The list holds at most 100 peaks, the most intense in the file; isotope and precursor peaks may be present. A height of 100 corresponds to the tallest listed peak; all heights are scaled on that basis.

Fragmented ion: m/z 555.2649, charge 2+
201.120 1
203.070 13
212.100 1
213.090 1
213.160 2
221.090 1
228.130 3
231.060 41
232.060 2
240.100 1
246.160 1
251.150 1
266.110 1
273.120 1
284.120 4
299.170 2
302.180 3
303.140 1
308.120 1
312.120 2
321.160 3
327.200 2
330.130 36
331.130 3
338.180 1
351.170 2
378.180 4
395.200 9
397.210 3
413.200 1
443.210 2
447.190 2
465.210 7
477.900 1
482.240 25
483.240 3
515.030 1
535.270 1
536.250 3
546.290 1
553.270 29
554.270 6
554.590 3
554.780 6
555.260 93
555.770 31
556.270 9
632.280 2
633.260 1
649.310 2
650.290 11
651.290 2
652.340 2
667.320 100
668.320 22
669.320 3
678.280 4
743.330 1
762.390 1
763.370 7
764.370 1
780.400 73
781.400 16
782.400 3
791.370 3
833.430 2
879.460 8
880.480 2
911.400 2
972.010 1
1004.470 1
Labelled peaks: 338.180 [y(2) +YR], 395.200 [y(3) +G], 482.240 [y(4) +S], 553.270 [y(5) +A], 667.320 [y(6) +N], 780.400 [y(7) +I], 879.460 [y(8) +V], 231.060 [b(2) +DD], 330.130 [b(3) +V], 443.210 [b(4) +I], 321.160 [y(2)-NH3], 378.180 [y(3)-NH3], 465.210 [y(4)-NH3], 535.270 [y(5)-H2O], 536.250 [y(5)-NH3], 649.310 [y(6)-H2O], 650.290 [y(6)-NH3], 762.390 [y(7)-H2O], 763.370 [y(7)-NH3], 312.120 [b(3)-H2O], 203.070 [a(2)], 555.260 [prec++], 213.160 [internal VI], 221.090 [internal GY], 273.120 [internal NAS], 299.170 [internal INA], 308.120 [internal SGY], 327.200 [internal VIN], 331.130 [b(3) isotope], 483.240 [y(4) isotope], 554.270 [y(5) isotope], 651.290 [y(6)-NH3 isotope], 668.320 [y(6) isotope], 669.320 [y(6) 2nd isotope], 764.370 [y(7)-NH3 isotope], 781.400 [y(7) isotope], 782.400 [y(7) 2nd isotope]
Top candidate: DDVINASGYR
Chance of being right: 0.99
Mods: none | Formula: C46H72N14O18 | Intensity explained: 84% | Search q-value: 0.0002 | From protein: medium-chain acyl-CoA ligase (Acsm1, A0A0G2K125) | Residues: 549-558 | Species: Rattus norvegicus | Measured neutral mass: 1108.515 Da | Termini: one end was not made by the enzyme

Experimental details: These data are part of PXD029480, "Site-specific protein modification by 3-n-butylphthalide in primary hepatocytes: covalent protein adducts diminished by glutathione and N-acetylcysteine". Material from Rattus norvegicus was analysed. The study compares the hepatotoxicity of 3-n-butylphthalide and its major metabolites in primary human and rat hepatocytes, and maps covalent protein adducts formed by the reactive metabolite 3-OH-NBP. It also tests whether glutathione or N-acetylcysteine reduces these adducts. The single deposited run appears to be a control sample from rat hepatocytes. Enzyme: trypsin. The experiment used Q Exactive HF-X as its mass spectrometer.